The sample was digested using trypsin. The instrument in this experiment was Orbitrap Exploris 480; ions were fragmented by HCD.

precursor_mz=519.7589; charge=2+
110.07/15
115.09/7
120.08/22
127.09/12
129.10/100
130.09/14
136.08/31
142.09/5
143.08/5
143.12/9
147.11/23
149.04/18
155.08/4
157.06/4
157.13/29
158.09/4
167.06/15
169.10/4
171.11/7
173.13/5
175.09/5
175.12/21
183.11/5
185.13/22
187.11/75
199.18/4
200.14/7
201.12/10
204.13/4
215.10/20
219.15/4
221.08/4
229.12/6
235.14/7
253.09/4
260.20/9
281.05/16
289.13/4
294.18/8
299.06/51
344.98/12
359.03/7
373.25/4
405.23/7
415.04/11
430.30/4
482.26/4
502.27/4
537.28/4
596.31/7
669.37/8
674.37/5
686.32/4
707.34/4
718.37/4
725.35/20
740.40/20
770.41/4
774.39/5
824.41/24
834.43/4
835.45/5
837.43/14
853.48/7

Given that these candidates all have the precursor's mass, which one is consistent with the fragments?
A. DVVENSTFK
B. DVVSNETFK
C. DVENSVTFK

Answer: A
Series b and y, matched ions: 7 for A, 5 for B and 4 for C.

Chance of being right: 0.99
Labelled peaks: 120.08 -> Imm-F, 129.10 -> y1-H2O, 130.09 -> y1-NH3, 147.11 -> y1, 187.11 -> a2, 215.10 -> b2, 294.18 -> y2, 482.26 -> y4, 596.31 -> y5, 707.34 -> y6-H2O, 725.35 -> y6, 824.41 -> y7